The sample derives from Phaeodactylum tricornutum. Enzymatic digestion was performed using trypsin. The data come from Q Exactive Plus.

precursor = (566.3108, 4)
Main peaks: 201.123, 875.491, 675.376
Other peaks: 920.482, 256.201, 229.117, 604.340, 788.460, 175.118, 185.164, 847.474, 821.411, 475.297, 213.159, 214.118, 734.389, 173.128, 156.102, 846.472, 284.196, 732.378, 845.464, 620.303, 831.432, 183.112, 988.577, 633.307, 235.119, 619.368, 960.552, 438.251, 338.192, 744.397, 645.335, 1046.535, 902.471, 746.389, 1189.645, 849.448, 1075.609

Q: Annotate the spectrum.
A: 175.118 [y1], 185.164 [int IV-CO], 201.123 [a2], 213.159 [int IV], 214.118 [int VN], 229.117 [b2], 235.119 [int PH], 338.192 [y6^2], 438.251 [y8^2], 475.297 [y4], 604.340 [y5], 675.376 [y6], 788.460 [y7], 875.491 [y8], 988.577 [y9], 1075.609 [y10], 1189.645 [y11]

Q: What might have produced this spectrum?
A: DIVNAPHNVLNSLSLAETAKR - 0.99

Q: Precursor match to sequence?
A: Theory gives m/z 566.3105; the error is then +0.6 ppm.

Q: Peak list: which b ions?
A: b2.